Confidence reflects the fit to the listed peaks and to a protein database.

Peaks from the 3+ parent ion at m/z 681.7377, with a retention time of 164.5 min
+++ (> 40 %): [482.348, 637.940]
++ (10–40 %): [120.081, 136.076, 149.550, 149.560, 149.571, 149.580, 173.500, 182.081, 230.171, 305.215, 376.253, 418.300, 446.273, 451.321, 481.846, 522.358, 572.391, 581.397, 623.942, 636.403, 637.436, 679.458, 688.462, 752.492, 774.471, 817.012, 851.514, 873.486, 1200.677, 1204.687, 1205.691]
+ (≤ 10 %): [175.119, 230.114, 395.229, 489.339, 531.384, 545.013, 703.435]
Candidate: [TMTpro]-IIK[TMTpro]PTLTQESAAY, 0.99
Modified residues: a TMTpro tag on the N-terminus and a TMTpro tag on K3
Formula: C81[13C]14H157N17[15N]4O27
Intensity explained: 51%
Bond coverage: 9 of 12
Protein match: DNA replication licensing factor MCM3 (Mcm3, P25206)
Residues: 577-589
Protein's organism: Mus musculus
Peptide ends: one end was not made by the enzyme
Peak identities:
| m/z | ion |
|---|---|
| 136.08 | imm Y |
| 182.08 | y_1 |
| 230.11 | internal TQ |
| 305.22 | intact tag |
| 418.30 | b_1 |
| 482.35 | b_3^2 |
| 522.36 | b_4-NH3^2 |
| 531.38 | b_2 |
| 572.39 | b_5-H2O^2 |
| 581.40 | b_5^2 |
| 637.94 | b_6^2 |
| 679.46 | b_7-H2O^2 |
| 688.46 | b_7^2 |
| 752.49 | b_8^2 |
| 817.01 | b_9^2 |

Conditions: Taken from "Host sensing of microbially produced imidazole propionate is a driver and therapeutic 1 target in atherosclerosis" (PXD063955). Sample species: Mus musculus. Protein cleavage by trypsin. The instrument was Orbitrap Fusion, and the fragmentation method was HCD.